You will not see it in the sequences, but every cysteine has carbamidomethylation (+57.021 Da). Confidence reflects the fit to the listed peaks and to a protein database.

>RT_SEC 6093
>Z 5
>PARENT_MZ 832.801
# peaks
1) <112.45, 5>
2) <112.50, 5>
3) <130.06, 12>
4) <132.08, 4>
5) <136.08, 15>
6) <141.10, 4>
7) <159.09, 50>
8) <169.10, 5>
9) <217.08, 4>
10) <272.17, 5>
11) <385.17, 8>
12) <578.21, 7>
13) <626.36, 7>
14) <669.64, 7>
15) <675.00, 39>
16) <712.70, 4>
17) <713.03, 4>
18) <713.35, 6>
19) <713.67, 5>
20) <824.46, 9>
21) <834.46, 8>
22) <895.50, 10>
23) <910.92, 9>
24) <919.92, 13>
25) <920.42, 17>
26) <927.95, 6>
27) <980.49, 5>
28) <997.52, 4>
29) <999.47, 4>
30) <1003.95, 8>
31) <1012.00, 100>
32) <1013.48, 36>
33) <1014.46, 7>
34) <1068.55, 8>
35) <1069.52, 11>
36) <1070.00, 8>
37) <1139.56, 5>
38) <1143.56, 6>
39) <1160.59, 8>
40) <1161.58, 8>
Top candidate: QVLLHWGYYPDSYDTWIPASEIEASVEDAPTPEKPR (prob. 0.90)
Mods: none
Calculated monoisotopic mass: 4158.9851 Da
Intensity explained: 76%
Cleavages seen: 12 of 35
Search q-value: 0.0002
From protein: SWI/SNF complex subunit SMARCC2 (SMARCC2, Q8TAQ2)
Location: 200-235
Precursor neutral mass: 4158.969 Da
Order taken from the database: Q1-G7, P10-T15, P18-A19, S20-V26, E27-D28, P30-T31, P32-K34, P35-R36
Annotation: 1012.00: y19(2+); 159.09: W immonium; 675.00: y19(3+); 920.42: b15(2+) isotope; 136.08: Y immonium; 919.92: b15(2+); 895.50: y8; 824.46: y7; 910.92: b15-H2O(2+); 834.46: b7; 1003.95: b16-H2O(2+); 1161.58: y21(2+); 1068.55: y20(2+); 385.17: int. PASE; 1160.59: b9; 626.36: y5; 578.21: int. PDSYD; 1143.56: b9-NH3; 927.95: y17(2+); 272.17: y2; 980.49: b8-NH3; 169.10: int. PA; 1139.56: y10; 997.52: b8; 141.10: int. PA-CO; 712.70: y20(3+); 217.08: int. DT

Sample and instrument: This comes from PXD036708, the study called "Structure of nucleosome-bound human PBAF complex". Sample source (organism): Homo sapiens. Enzyme used for proteolysis: trypsin. Instrument = Q Exactive; fragmentation = HCD.